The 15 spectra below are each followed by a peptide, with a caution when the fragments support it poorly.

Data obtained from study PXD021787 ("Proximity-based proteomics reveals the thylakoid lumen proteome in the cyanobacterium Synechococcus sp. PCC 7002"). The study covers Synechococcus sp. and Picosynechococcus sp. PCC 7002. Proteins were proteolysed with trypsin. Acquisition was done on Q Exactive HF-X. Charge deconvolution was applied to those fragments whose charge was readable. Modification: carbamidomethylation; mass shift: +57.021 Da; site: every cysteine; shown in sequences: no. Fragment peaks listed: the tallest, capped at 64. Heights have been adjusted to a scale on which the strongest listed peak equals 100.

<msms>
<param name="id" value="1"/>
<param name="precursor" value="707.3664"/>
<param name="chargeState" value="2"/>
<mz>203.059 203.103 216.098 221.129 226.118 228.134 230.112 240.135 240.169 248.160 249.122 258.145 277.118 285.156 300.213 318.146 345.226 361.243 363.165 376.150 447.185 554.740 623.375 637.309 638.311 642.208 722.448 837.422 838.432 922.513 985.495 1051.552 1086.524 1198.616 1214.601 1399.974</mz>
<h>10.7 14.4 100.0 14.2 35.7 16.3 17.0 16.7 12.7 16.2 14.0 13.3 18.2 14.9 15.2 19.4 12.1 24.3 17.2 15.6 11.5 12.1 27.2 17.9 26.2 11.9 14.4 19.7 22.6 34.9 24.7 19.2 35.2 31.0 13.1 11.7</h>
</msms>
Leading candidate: TNFEAEVYVLTK (confidence 0.99)
Mods: none; Matched intensity: 38%; Termini: one end was not made by the enzyme
Fragment ions:
* 216.098 = b2
* 248.160 = y2
* 361.243 = y3
* 363.165 = b3
* 623.375 = y5
* 722.448 = y6
* 922.513 = y8
* 1051.552 = y9
* 1198.616 = y10

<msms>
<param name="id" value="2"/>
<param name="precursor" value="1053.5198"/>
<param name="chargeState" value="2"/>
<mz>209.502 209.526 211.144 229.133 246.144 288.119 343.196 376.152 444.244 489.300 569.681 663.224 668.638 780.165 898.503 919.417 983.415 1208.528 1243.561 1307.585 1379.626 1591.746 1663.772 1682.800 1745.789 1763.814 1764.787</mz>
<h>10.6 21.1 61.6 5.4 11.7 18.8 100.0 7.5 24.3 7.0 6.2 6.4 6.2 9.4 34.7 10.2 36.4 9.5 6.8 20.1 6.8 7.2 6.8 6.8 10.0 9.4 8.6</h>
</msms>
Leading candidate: M[+15.9949]DIIQHGGDPQVGNLATPIN (confidence 0.90)
Mods: oxidation on M1; Matched intensity: 71%; Termini: one end was not made by the enzyme
Fragment ions:
* 211.144 = int(PI)
* 246.144 = y2
* 343.196 = y3
* 376.152 = b3
* 444.244 = y4
* 898.503 = y9
* 919.417 = b9-CH4SO
* 983.415 = b9
* 1208.528 = b11
* 1307.585 = b12
* 1591.746 = b15
* 1763.814 = b17

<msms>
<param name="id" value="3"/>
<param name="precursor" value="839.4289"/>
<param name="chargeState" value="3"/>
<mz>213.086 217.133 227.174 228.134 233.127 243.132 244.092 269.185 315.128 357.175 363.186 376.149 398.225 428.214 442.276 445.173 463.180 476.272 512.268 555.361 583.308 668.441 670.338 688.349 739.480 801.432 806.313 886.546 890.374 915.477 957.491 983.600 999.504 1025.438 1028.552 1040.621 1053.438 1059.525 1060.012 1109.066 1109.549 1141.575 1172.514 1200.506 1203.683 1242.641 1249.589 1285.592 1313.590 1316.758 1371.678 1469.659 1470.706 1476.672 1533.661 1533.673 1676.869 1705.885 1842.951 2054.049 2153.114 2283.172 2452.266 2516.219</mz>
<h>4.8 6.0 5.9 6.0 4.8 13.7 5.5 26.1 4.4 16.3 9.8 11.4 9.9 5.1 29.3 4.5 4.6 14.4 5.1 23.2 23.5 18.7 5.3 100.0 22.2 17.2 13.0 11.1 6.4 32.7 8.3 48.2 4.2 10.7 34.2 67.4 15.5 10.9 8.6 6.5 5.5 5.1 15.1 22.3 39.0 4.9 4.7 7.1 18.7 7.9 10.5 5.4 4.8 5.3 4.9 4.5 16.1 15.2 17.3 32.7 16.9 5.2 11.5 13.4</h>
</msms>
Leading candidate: no peptide assigned

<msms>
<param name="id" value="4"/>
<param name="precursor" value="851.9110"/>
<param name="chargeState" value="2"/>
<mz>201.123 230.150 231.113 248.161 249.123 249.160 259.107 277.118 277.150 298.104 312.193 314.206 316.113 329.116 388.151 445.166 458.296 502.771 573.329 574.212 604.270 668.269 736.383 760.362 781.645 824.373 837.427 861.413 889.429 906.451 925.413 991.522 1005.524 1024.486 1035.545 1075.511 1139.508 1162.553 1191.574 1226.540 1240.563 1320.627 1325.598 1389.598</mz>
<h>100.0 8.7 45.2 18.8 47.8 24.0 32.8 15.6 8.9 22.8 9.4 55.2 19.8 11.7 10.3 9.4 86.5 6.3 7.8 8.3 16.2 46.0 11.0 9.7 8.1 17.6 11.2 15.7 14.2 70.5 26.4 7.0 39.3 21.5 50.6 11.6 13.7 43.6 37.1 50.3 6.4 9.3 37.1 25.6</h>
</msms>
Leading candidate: SLLYSDITRPGGNM[+15.9949]Y (confidence 0.75); SLLYSDITRP[+15.9949]GGNMY (confidence 0.05)
These differ only in where the modification sits.
Fragment ions (top candidate):
* 201.123 = b2
* 314.206 = b3
* 329.116 = y2
* 1024.486 = y9
* 1075.511 = y10-CH4SO
* 1139.508 = y10
* 1226.540 = y11
* 1389.598 = y12

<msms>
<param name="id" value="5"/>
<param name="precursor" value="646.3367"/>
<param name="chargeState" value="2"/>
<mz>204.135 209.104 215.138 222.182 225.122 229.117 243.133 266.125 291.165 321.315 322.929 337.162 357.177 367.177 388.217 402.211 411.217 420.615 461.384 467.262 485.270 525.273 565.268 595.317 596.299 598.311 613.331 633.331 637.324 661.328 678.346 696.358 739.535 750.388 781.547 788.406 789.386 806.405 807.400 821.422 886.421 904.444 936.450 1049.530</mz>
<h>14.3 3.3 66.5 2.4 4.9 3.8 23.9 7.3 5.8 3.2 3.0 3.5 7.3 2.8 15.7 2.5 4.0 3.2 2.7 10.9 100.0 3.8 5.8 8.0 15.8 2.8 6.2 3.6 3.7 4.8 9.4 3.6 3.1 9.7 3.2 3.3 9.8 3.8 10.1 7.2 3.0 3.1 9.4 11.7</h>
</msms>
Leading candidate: EILN[+0.9840]AHQPPSGK (confidence 0.99)
Mods: deamidation on N4; Matched intensity: 85%
Fragment ions:
* 204.135 = y2
* 209.104 = int(AH)
* 215.138 = a2
* 225.122 = b2-H2O
* 229.117 = int(LN[+0.9840])
* 243.133 = b2
* 266.125 = int(HQ)
* 291.165 = y3
* 337.162 = int(AHQ)
* 388.217 = y4
* 402.211 = y8-H2O++
* 411.217 = y8++
* 467.262 = y5-H2O
* 485.270 = y5
* 525.273 = y10++
* 595.317 = y6-H2O
* 596.299 = y6-NH3
* 613.331 = y6
* 637.324 = parent-H2O++
* 661.328 = b6-H2O
* 750.388 = y7
* 789.386 = b7-H2O
* 807.400 = b7
* 821.422 = y8
* 904.444 = b8
* 936.450 = y9
* 1049.530 = y10

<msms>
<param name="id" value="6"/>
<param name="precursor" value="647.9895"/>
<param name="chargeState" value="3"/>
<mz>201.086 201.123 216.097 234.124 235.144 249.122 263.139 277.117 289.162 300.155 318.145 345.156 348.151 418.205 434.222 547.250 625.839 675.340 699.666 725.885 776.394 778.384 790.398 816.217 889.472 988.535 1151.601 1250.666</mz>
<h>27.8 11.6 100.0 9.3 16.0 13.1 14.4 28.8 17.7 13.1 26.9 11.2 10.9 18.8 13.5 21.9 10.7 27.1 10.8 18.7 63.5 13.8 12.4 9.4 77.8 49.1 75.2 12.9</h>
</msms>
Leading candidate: TNFEAEVYVLTKEEGGR (confidence 0.99)
Mods: none; Matched intensity: 86%; Termini: one end was not made by the enzyme
Fragment ions:
* 201.086 = int(EA)
* 216.097 = b2
* 235.144 = int(VY-CO)
* 249.122 = int(FE-CO)
* 263.139 = int(VY)
* 277.117 = int(FE)
* 289.162 = y3
* 300.155 = int(AEV)
* 345.156 = b3-H2O
* 418.205 = y4
* 547.250 = y5
* 625.839 = y11++
* 675.340 = y6
* 725.885 = y13++
* 776.394 = y7
* 790.398 = y14++
* 889.472 = y8
* 988.535 = y9
* 1151.601 = y10
* 1250.666 = y11

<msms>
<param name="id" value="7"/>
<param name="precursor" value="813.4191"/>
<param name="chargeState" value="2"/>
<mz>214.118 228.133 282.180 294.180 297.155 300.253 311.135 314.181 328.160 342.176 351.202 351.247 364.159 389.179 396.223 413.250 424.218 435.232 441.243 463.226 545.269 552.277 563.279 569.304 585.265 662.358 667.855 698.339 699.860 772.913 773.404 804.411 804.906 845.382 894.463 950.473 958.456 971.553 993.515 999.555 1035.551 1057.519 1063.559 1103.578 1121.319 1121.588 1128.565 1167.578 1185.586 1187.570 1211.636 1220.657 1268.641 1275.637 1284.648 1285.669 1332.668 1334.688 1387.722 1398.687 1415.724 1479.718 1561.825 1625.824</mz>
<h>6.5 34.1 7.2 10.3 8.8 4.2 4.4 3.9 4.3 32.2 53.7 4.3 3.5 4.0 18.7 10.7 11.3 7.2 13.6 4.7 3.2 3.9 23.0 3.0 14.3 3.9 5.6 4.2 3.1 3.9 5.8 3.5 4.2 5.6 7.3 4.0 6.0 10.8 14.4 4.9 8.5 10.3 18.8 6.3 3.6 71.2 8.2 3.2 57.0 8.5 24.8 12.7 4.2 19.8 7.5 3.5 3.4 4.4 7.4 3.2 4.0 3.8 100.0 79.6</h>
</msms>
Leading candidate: GGLNVGAVLM[+15.9949]LPDGFK and a sodium ion in place of a proton (+21.982 Da), position not fixed by the fragments (confidence 0.90)
Fragment ions:
* 214.118 = int(NV)
* 228.133 = b3
* 294.180 = y2
* 314.181 = a4
* 342.176 = b4
* 351.202 = y3
* 413.250 = a5
* 424.218 = b5-NH3
* 441.243 = b5
* 552.277 = b7-NH3
* 569.304 = b7
* 585.265 = y5
* 667.855 = y13-CH4SO++
* 698.339 = y6
* 699.860 = y13++
* 804.411 = parent-H2O++
* 804.906 = parent-NH3++
* 845.382 = y7
* 894.463 = y8-CH4SO
* 958.456 = y8
* 1057.519 = y9
* 1121.588 = b12-NH3
* 1128.565 = y10
* 1167.578 = y11-H2O
* 1185.586 = y11
* 1211.636 = b13-CH4SO
* 1220.657 = y12-CH4SO
* 1275.637 = b13
* 1284.648 = y12
* 1332.668 = b14
* 1398.687 = y13
* 1415.724 = b15-CH4SO
* 1479.718 = b15
* 1625.824 = parent

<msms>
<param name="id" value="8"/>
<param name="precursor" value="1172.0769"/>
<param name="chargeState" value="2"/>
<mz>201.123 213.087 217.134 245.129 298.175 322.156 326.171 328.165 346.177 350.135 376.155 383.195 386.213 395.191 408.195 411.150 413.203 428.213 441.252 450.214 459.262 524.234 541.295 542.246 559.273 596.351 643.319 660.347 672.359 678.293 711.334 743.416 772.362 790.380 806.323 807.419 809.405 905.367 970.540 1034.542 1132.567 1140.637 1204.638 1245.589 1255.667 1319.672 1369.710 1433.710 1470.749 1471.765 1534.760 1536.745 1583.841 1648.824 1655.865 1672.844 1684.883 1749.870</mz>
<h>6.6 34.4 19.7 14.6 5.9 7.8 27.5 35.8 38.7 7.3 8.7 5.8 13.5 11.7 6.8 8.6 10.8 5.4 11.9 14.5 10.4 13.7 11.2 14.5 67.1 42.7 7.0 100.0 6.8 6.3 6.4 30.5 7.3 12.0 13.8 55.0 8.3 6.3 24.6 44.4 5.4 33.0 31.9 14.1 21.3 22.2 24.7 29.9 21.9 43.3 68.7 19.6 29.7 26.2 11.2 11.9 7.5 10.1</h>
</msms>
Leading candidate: GEYPFTITNDGINIFPLGAM[+15.9949]R with an M+1 precursor (confidence 0.99)
Mods: oxidation on M20; Matched intensity: 55%
Fragment ions:
* 322.156 = y2
* 328.165 = int(PFT-H2O)
* 346.177 = int(PFT)
* 350.135 = b3
* 386.213 = y4-CH4SO
* 450.214 = y4
* 459.262 = int(PFTI)
* 596.351 = y6-CH4SO
* 643.319 = y6-NH3
* 660.347 = y6
* 743.416 = y7-CH4SO
* 790.380 = b7-H2O
* 807.419 = y7
* 970.540 = y9-CH4SO
* 1034.542 = y9
* 1204.638 = y11
* 1255.667 = y12-CH4SO
* 1319.672 = y12
* 1369.710 = y13-CH4SO
* 1433.710 = y13
* 1534.760 = y14
* 1583.841 = y15-CH4SO

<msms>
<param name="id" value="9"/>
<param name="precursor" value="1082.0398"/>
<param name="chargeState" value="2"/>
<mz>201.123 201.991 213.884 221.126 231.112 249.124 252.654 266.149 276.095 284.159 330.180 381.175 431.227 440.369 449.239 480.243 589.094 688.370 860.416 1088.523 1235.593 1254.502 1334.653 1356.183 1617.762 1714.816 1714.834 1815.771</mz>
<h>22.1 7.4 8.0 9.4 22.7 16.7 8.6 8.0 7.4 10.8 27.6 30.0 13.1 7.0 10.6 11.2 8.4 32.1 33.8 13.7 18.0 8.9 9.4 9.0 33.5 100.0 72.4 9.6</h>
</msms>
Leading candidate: FTVTPPADVFIDGDQRLNTG (confidence 0.90)
Mods: none; Matched intensity: 67%; Termini: one end was not made by the enzyme
Fragment ions:
* 201.123 = int(TV)
* 221.126 = a2
* 231.112 = b2-H2O
* 249.124 = b2
* 266.149 = int(PPA)
* 330.180 = b3-H2O
* 381.175 = int(PPAD)
* 431.227 = b4-H2O
* 449.239 = b4
* 480.243 = int(PPADV)
* 688.370 = y6
* 860.416 = y8
* 1088.523 = y10
* 1235.593 = y11
* 1334.653 = y12
* 1617.762 = y15
* 1714.834 = y16

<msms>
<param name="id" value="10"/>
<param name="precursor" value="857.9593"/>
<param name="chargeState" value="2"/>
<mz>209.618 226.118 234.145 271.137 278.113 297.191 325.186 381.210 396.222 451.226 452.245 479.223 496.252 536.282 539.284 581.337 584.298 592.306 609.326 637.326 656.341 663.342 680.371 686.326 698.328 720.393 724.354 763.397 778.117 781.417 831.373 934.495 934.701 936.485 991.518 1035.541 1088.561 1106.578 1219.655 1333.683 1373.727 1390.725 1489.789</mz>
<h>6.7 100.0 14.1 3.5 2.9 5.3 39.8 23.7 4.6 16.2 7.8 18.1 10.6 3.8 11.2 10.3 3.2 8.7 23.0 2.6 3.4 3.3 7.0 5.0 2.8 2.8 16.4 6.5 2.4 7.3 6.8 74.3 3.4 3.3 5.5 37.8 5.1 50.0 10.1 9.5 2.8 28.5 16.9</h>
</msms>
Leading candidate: PQVGNLATPINASAFSK (confidence 0.99)
Mods: none; Matched intensity: 88%; Termini: one end was not made by the enzyme
Fragment ions:
* 226.118 = b2
* 234.145 = y2
* 271.137 = int(VGN)
* 297.191 = a3
* 325.186 = b3
* 381.210 = y3
* 396.222 = int(PINA)
* 452.245 = y4
* 479.223 = b5-NH3
* 496.252 = b5
* 539.284 = y5
* 581.337 = a6
* 592.306 = b6-NH3
* 609.326 = b6
* 663.342 = b7-NH3
* 680.371 = b7
* 724.354 = y7
* 763.397 = b8-H2O
* 781.417 = b8
* 934.495 = y9
* 1035.541 = y10
* 1088.561 = b11-NH3
* 1106.578 = y11
* 1219.655 = y12
* 1333.683 = y13
* 1390.725 = y14
* 1489.789 = y15

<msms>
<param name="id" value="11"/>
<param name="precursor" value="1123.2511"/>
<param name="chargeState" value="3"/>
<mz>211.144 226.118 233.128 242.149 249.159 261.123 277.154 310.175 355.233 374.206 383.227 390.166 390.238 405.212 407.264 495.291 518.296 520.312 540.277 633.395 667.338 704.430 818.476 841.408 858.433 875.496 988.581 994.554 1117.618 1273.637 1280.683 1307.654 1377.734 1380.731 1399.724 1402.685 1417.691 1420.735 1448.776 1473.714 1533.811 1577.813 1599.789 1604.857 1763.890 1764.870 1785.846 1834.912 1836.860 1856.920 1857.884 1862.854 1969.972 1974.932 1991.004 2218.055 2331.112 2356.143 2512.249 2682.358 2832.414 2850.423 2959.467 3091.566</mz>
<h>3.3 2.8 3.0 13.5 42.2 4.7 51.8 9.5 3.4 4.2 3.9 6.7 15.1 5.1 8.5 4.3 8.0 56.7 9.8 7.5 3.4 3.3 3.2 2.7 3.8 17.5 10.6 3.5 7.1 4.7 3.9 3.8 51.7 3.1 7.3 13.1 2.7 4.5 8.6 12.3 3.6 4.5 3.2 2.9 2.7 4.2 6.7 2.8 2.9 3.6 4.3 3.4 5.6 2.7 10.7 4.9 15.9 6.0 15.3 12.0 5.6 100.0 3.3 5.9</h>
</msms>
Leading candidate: YILQPAGLGVGDTIIAGEEAPYEIGNALPLYK plus a sodium ion in place of a proton (+21.982 Da), site not determined (confidence 0.90)
Fragment ions:
* 211.144 = int(LP)
* 226.118 = int(QP)
* 233.128 = int(PY-CO)
* 242.149 = int(LQ)
* 249.159 = a2
* 261.123 = int(PY)
* 277.154 = b2
* 310.175 = y2
* 355.233 = int(ILQ)
* 374.206 = int(PLY)
* 390.166 = int(PYE)
* 390.238 = b3
* 495.291 = int(PAGLGV)
* 518.296 = b4
* 520.312 = y4
* 633.395 = y5
* 704.430 = y6
* 818.476 = y7
* 875.496 = y8
* 988.581 = y9
* 1117.618 = y10
* 1280.683 = y11
* 1307.654 = b13
* 1377.734 = y12
* 1420.735 = b14
* 1448.776 = y13
* 1533.811 = b15
* 1577.813 = y14
* 1604.857 = b16
* 1763.890 = y16
* 1834.912 = y17
* 1991.004 = b20
* 2356.143 = y22
* 2512.249 = y24
* 2682.358 = y26
* 2832.414 = y28-H2O
* 2850.423 = y28
* 3091.566 = y30

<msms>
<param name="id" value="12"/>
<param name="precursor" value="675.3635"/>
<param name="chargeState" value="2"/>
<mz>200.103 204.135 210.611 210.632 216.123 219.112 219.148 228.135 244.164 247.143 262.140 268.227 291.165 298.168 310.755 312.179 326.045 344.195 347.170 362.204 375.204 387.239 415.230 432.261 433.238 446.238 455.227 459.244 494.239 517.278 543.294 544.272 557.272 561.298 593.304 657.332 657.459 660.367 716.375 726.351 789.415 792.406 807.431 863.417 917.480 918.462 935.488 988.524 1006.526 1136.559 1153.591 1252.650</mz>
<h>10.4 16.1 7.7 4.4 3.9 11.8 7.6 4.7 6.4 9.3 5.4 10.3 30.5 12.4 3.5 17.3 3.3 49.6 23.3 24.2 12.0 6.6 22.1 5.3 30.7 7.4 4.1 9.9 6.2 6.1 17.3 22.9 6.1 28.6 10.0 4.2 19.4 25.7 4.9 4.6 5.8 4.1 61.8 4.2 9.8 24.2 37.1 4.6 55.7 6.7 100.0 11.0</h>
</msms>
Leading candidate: PVFAQFVQAASGK (confidence 0.99)
Mods: none; Matched intensity: 82%; Termini: one end was not made by the enzyme
Fragment ions:
* 200.103 = int(AQ)
* 204.135 = y2
* 219.112 = int(FA)
* 219.148 = int(VF-CO)
* 228.135 = int(VQ)
* 247.143 = int(VF)
* 291.165 = y3
* 344.195 = b3
* 347.170 = int(FAQ)
* 362.204 = y4
* 375.204 = int(QFV)
* 387.239 = a4
* 415.230 = b4
* 433.238 = y5
* 446.238 = int(VFAQ)
* 459.244 = y9-H2O++
* 494.239 = int(FAQF)
* 543.294 = b5
* 544.272 = y6-NH3
* 561.298 = y6
* 660.367 = y7
* 789.415 = b7
* 807.431 = y8
* 917.480 = b8
* 918.462 = y9-NH3
* 935.488 = y9
* 988.524 = b9
* 1006.526 = y10
* 1136.559 = y11-NH3
* 1153.591 = y11
* 1252.650 = y12

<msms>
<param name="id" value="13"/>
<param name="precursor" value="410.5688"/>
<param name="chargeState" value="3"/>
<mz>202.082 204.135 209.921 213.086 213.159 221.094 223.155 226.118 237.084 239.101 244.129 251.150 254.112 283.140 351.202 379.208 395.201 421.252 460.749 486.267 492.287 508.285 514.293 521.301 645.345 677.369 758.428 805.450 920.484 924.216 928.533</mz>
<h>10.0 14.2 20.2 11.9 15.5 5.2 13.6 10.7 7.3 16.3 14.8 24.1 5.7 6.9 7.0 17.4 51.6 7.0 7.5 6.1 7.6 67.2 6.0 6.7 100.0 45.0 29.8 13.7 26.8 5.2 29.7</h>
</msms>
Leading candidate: NSVGLLHIGYR with an M+1 precursor (confidence 0.90)
Mods: none; Matched intensity: 60%
Fragment ions:
* 202.082 = b2
* 223.155 = int(LH-CO)
* 226.118 = int(SVG-H2O)
* 244.129 = int(SVG)
* 251.150 = int(LH)
* 283.140 = b3-H2O
* 395.201 = y3
* 421.252 = int(GLLH)
* 508.285 = y4
* 645.345 = y5
* 758.428 = y6
* 928.533 = y8

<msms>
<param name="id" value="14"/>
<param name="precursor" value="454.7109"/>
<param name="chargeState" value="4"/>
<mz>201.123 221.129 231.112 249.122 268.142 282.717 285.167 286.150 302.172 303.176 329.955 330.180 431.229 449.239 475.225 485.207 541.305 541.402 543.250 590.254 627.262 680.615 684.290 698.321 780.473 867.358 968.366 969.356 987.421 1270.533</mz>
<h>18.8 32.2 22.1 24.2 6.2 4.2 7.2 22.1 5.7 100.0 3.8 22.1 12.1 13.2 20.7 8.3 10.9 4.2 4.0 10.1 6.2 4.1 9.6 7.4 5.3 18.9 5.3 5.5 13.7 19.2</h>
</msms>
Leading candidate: FTVTPPADVFIDGDQR and a calcium ion in place of two protons (+37.947 Da), position not fixed by the fragments (confidence 0.40)
Fragment ions:
* 201.123 = int(TV)
* 221.129 = a2
* 231.112 = b2-H2O
* 249.122 = b2
* 285.167 = y2-H2O
* 286.150 = y2-NH3
* 302.172 = int(TVT)
* 303.176 = y2
* 330.180 = b3-H2O
* 431.229 = b4-H2O
* 449.239 = b4
* 475.225 = y4
* 590.254 = y5
* 627.262 = y11-NH3++
* 684.290 = y12++
* 867.358 = b8
* 1270.533 = y11

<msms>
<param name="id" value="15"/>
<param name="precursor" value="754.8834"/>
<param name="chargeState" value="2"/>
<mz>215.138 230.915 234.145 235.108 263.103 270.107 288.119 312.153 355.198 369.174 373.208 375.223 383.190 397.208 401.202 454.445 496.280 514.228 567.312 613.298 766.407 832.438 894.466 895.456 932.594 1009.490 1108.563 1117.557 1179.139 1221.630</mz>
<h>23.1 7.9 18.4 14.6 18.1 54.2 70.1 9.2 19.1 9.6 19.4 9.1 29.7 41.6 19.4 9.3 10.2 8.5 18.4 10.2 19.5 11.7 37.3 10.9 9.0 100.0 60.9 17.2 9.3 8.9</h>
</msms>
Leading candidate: ADTLVN[+0.9840]GAAQAVYSK (confidence 0.99)
Mods: deamidation on N6; Matched intensity: 74%
Fragment ions:
* 215.138 = int(TL)
* 234.145 = y2
* 270.107 = b3-H2O
* 288.119 = b3
* 373.208 = a4
* 383.190 = b4-H2O
* 397.208 = y3
* 401.202 = b4
* 496.280 = y4
* 567.312 = y5
* 766.407 = y7
* 894.466 = y9
* 1009.490 = y10
* 1108.563 = y11